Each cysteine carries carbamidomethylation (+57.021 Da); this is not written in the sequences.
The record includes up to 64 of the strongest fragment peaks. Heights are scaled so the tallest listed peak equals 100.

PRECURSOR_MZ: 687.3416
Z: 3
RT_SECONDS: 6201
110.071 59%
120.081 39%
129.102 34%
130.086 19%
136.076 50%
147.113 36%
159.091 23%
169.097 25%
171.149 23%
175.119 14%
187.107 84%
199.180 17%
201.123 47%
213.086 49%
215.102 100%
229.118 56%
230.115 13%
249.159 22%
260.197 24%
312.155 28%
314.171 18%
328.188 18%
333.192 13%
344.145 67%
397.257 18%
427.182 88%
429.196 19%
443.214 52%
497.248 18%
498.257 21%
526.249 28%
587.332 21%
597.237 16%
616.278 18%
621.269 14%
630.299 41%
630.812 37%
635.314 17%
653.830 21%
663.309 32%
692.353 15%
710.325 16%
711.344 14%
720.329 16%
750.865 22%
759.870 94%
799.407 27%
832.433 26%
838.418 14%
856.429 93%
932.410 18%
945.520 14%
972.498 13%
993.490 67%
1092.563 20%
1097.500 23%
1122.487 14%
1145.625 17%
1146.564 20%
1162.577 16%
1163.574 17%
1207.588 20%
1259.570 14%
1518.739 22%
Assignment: VDIDVPDVDVHGPDW(kyn)HLK [probable]
Molecular formula: C92H138N24O30; Calculated monoisotopic mass: 2059.0011 Da; Mass error: +0.9 ppm; Intensity explained: 69%; Cleavages seen: 15 of 17; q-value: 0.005; From protein: AHNAK nucleoprotein (Ahnak, E9Q616); Protein's organism: Mus musculus; Measured neutral mass: 2059.003 Da
Peak identities:
- 110.071: imm H
- 129.102: y(1)-H2O
- 130.086: y(1)-NH3
- 147.113: y(1)
- 159.091: imm W
- 187.107: a(2)
- 201.123: int(DI-CO)
- 213.086: int(PD)
- 215.102: b(2)
- 229.118: int(DI)
- 260.197: y(2)
- 312.155: int(DVP)
- 314.171: int(VDV)
- 328.188: b(3)
- 344.145: int(DID)
- 397.257: y(3)
- 427.182: int(DVPD)
- 429.196: int(DVDV)
- 443.214: b(4)
- 497.248: y(8)++
- 526.249: int(PDVDV)
- 587.332: y(4)
- 653.830: y(11)++
- 663.309: int(PDVDVH)
- 711.344: y(12)++
- 750.865: y(13)-H2O++
- 759.870: y(13)++
- 799.407: y(6)
- 838.418: y(7)-H2O
- 856.429: y(7)
- 993.490: y(8)
- 1092.563: y(9)
- 1207.588: y(10)
- 1518.739: y(13)

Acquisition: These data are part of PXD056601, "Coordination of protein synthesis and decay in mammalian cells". This sample is of Mus musculus origin. The proteins underwent trypsin digestion. Data were collected with HCD fragmentation on Orbitrap Exploris 480.